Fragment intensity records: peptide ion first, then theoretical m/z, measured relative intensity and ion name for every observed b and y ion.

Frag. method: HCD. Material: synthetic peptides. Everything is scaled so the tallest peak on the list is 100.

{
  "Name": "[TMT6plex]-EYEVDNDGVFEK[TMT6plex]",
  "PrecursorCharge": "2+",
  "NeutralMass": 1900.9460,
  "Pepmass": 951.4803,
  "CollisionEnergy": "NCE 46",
  "ms2": [[359.213,100,"b1"],[651.319,57,"b3"],[522.276,41,"b2"],[376.276,30,"y1"],[865.414,18,"b5"],[505.318,12,"y2"],[652.387,9,"y3"],[750.387,8,"b4"],[1094.484,7,"b7"],[808.477,6,"y5"],[979.457,4,"b6"],[1151.505,4,"b8"]]
}

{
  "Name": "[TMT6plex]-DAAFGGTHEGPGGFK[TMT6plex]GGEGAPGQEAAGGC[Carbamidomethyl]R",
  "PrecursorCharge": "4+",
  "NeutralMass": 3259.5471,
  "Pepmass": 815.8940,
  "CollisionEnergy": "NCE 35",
  "ms2": [[1073.519,100,"y21++"],[849.430,62,"b7"],[1045.008,54,"y20++"],[558.270,49,"b9++"],[1002.442,43,"y10"],[1138.040,41,"y22++"],[493.748,38,"b8++"],[586.780,35,"b10++"],[748.383,24,"b6"],[753.711,20,"b20+++"],[1130.501,20,"y12"],[591.267,18,"y6"],[501.725,17,"y10++"],[1130.063,14,"b20++"],[487.271,13,"b3"],[804.715,13,"y23+++"],[905.389,12,"y9"],[634.340,10,"b4"],[720.309,10,"y7"],[996.481,10,"y19++"],[1373.586,10,"y15"],[449.193,9,"y4"],[520.230,9,"y5"],[730.032,9,"b19+++"],[967.971,9,"y18++"],[691.361,8,"b5"],[865.926,8,"y16++"],[345.197,6,"b1"],[711.025,6,"b18+++"],[175.119,5,"y1"],[986.489,5,"b8"],[1094.545,5,"b19++"],[1115.532,5,"b9"],[416.234,4,"b2"],[663.817,4,"b12++"],[692.328,4,"b13++"],[890.770,4,"b24+++"],[939.460,4,"y17++"],[1029.486,4,"b29+++"],[1206.569,4,"y23++"],[629.997,3,"b15+++"],[838.398,3,"y24+++"],[847.756,3,"b23+++"],[914.449,3,"b25+++"],[1066.034,3,"b18++"],[1172.553,3,"b10"],[1316.565,3,"y14"],[392.171,2,"y3"],[668.011,2,"b17+++"],[697.008,2,"y20+++"],[765.862,2,"b14++"],[1259.543,2,"y13"],[649.004,1,"b16+++"],[716.015,1,"y21+++"],[786.062,1,"b21+++"],[857.405,1,"y25+++"],[925.435,1,"y27+++"],[944.491,1,"b15++"],[972.793,1,"y29+++"]]
}

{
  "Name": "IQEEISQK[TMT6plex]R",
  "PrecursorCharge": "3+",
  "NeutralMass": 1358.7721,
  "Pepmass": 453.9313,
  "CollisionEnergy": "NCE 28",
  "ms2": [[559.822,100,"y7++"],[623.851,47,"y8++"],[495.301,13,"y6++"],[242.150,9,"b2"],[374.237,6,"y4++"],[430.779,6,"y5++"],[175.119,2,"y1"],[371.193,1,"b3"]]
}

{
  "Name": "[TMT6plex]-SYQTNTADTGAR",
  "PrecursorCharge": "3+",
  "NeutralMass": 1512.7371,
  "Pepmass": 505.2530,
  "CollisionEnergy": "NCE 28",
  "ms2": [[480.266,100,"b2"],[590.289,47,"y6"],[691.337,45,"y7"],[805.380,42,"y8"],[519.252,41,"y5"],[608.324,31,"b3"],[404.225,30,"y4"],[906.428,14,"y9"],[709.372,12,"b4"],[175.119,8,"y1"],[303.178,8,"y3"]]
}